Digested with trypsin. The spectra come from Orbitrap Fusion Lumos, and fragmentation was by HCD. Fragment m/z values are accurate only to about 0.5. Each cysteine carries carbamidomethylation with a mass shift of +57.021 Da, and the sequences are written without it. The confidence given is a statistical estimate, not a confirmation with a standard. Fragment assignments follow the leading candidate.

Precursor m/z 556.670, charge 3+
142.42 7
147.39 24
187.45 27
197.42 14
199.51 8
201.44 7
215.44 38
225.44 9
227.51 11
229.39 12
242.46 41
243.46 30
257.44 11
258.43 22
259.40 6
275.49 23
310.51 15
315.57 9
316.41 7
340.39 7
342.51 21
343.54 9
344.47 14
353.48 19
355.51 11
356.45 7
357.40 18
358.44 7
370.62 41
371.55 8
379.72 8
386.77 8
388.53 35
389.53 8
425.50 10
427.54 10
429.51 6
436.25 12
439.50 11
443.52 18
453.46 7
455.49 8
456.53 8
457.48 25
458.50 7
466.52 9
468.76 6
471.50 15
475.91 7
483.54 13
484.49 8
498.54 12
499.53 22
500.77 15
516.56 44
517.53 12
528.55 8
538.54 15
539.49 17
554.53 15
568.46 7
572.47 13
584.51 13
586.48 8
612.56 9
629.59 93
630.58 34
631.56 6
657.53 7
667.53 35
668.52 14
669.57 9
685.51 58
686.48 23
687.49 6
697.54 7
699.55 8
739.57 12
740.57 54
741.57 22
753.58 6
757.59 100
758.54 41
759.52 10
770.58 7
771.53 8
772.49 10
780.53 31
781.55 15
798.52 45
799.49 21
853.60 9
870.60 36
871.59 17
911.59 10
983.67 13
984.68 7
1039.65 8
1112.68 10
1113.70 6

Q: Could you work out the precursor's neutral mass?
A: It comes to 1666.988 Da, via (m/z − 1.00728) × 3.

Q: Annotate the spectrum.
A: [(757.59, "y6"), (629.59, "y5"), (685.51, "b6"), (798.52, "b7"), (516.56, "y4"), (758.54, "y6 M+1"), (215.44, "b2"), (870.60, "y7"), (667.53, "b6-18"), (388.53, "y3"), (630.58, "y5 M+1"), (457.48, "b4"), (147.39, "y1"), (686.48, "b6 M+1"), (275.49, "y2"), (499.53, "y4-17"), (799.49, "b7 M+1"), (871.59, "y7 M+1"), (538.54, "b5-18"), (197.42, "b2-18"), (668.52, "b6-18 M+1"), (983.67, "y8"), (517.53, "y4 M+1"), (436.25, "y7(2+)"), (498.54, "y4-18"), (739.57, "y6-18"), (439.50, "b4-18"), (257.44, "y2-18"), (1112.68, "y9"), (911.59, "b8"), (612.56, "y5-17"), (315.57, "y5(2+)"), (528.55, "a5"), (389.53, "y3 M+1"), (1039.65, "b9"), (984.68, "y8 M+1"), (697.54, "b12(2+)"), (458.50, "b4 M+1"), (657.53, "a6"), (1113.70, "y9 M+1"), (429.51, "a4")]

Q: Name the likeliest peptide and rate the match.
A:
- LTLEVELLQLQIQK 99%